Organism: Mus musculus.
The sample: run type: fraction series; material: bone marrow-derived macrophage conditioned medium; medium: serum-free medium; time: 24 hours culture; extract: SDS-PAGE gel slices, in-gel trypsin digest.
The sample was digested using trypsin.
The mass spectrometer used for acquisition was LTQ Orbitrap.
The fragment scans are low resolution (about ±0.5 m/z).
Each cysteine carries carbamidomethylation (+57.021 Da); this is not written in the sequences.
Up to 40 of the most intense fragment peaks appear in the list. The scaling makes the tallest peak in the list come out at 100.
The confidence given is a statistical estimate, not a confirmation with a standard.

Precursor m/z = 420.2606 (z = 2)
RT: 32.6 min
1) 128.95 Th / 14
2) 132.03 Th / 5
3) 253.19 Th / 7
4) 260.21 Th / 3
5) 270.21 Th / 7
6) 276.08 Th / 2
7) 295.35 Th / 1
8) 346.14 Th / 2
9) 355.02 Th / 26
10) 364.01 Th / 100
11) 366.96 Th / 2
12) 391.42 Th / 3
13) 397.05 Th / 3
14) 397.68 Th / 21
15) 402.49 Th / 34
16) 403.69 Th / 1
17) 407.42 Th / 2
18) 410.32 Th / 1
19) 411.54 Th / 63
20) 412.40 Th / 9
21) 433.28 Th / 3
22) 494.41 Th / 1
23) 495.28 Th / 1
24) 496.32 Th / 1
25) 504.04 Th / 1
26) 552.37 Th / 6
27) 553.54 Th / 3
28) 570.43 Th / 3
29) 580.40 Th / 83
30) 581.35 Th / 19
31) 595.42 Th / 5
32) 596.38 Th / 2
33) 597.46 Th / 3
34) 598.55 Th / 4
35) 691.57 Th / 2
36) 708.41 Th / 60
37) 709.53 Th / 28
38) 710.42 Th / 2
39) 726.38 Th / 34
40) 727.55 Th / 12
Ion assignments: no assignments
Likeliest peptide: no confident match
Neutral mass: 838.507 Da